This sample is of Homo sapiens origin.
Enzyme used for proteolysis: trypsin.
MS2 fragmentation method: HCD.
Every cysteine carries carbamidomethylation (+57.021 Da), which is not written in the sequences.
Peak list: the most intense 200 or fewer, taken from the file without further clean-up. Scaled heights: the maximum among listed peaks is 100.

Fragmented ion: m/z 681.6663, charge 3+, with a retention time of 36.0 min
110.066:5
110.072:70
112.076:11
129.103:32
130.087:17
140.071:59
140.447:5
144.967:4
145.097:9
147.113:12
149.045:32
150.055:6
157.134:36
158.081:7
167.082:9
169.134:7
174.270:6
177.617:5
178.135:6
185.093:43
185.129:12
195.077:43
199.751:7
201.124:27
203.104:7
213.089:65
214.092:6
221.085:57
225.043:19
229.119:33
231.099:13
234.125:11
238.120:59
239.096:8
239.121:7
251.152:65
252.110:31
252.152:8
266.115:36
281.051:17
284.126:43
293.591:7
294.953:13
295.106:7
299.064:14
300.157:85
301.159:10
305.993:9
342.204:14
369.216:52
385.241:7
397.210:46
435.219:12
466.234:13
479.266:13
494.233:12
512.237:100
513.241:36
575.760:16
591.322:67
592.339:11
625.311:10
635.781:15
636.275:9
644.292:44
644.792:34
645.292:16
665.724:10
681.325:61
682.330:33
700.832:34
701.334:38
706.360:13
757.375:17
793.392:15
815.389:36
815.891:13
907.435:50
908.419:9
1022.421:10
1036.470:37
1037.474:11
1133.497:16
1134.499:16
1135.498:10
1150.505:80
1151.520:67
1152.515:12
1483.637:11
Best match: ETALDILHNENSDRGGSSK
Conf.: almost certain, 99%
Modified residues: none; Chemical formula: C82H135N27O34; Calculated mass: 2041.9665 Da; Matched intensity: 60%; Cleavages seen: 12 of 18; Taxon: Homo sapiens
Peak labels: {"512.237": "b5-H2O", "300.157": "ALD internal", "1150.505": "y11", "110.072": "immonium H", "591.322": "y6", "213.089": "b2-H2O", "251.152": "LH internal", "907.435": "y9", "397.210": "b4-H2O", "644.292": "y12(2+)", "284.126": "b3-H2O", "701.334": "y13(2+) iso1", "1036.470": "y10", "513.241": "b5-H2O iso1", "157.134": "AL-CO internal", "700.832": "y13(2+)", "644.792": "y12(2+) iso1", "229.119": "LD internal", "129.103": "y1-H2O", "252.110": "HN internal", "201.124": "LD-CO internal", "757.375": "y14(2+)", "130.087": "y1-NH3", "645.292": "y12(2+) iso2", "1133.497": "y11-NH3", "575.760": "y11(2+)", "1134.499": "y11-NH3 iso1", "635.781": "y12-NH3(2+)", "793.392": "y8", "342.204": "LDI internal", "231.099": "b2", "706.360": "y7", "479.266": "DILH internal", "147.113": "y1", "185.129": "AL internal", "435.219": "y5", "1037.474": "y10 iso1", "301.159": "ALD internal iso1", "1135.498": "y11-NH3 iso2", "625.311": "b6-H2O", "252.152": "LH internal iso1", "203.104": "a2", "214.092": "b2-H2O iso1"}